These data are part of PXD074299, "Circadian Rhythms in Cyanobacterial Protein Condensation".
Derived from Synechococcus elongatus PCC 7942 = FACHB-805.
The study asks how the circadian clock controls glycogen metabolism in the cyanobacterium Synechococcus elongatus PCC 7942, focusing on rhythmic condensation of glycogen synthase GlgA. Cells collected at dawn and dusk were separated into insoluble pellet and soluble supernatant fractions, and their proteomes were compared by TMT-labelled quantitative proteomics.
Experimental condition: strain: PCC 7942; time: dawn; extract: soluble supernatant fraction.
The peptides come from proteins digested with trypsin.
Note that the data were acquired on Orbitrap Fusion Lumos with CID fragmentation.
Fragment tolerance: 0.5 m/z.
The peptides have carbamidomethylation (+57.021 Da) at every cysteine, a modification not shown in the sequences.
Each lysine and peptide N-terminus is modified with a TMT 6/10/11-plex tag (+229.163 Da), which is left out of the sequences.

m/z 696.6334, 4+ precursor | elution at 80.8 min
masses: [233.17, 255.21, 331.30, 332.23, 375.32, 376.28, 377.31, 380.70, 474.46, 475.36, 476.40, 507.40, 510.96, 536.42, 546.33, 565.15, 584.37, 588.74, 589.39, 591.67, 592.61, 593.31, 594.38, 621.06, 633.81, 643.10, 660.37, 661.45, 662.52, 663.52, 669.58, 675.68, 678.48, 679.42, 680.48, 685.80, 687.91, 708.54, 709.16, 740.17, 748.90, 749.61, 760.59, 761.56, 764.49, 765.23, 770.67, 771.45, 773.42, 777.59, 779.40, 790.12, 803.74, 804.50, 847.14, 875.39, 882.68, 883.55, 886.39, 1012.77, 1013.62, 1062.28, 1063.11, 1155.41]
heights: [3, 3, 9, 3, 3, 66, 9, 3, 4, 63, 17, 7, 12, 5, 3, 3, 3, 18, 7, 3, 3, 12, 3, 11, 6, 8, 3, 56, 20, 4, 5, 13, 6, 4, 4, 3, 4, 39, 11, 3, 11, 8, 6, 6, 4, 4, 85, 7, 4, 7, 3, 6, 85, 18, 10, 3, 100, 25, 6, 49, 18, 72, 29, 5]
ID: EELTAAGLDVHGGVNAPYVWVK
Certainty: probable
Precursor mass error: -0.5 ppm | Cleavages seen: 8 of 21 | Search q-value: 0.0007 | Protein match: LL-diaminopimelate aminotransferase (dapL, Q31PY6) | Location: 330-351 | Taxon: Synechococcus elongatus
Identified fragments: b16²⁺ (882.68), b19²⁺ (1062.28), y1 (376.28), y2 (475.36), y3 (661.45), b18²⁺ (1012.77), y3 M+1 (662.52), y2 M+1 (476.40), y6²⁺ (510.96), b15²⁺ (847.14), y1 M+1 (377.31), a1 or y3²⁺ (331.30), y4 (760.59), b14²⁺ (790.12), b5 (773.42)